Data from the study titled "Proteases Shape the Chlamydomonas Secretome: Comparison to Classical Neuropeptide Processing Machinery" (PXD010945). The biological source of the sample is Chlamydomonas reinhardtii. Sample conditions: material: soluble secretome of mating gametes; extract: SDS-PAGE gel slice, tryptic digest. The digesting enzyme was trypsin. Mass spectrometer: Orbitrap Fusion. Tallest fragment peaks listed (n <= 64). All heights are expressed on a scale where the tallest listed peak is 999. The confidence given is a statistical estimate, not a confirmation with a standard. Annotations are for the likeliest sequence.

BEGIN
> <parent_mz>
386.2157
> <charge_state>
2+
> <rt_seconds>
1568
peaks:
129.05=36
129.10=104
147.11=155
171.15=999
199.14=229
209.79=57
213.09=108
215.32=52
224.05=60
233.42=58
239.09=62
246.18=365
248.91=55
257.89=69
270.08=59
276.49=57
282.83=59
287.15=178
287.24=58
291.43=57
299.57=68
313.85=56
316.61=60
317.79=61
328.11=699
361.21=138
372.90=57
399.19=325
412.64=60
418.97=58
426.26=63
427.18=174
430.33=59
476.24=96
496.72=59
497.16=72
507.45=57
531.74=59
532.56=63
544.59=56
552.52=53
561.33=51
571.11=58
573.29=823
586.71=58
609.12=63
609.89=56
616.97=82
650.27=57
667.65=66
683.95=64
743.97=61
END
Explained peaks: 147.11 -> y_1 +K, 246.18 -> y_2 +V, 361.21 -> y_3 +D, 476.24 -> y_4 +D, 573.29 -> y_5 +P, 287.15 -> y_5^2+, 199.14 -> b_2 +VV, 129.10 -> y_1-H2O, 171.15 -> a_2, 213.09 -> PD internal, 328.11 -> PDD internal, 427.18 -> VPDD internal
Matches:
1. VVPDDVK - secure, 99%
Mods: none
Molecular formula: C34H58N8O12
Share of listed intensity explained: 61%
Bond coverage: 5 of 6
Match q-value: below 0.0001
Precursor neutral mass: 770.417 Da
Order taken from the database: none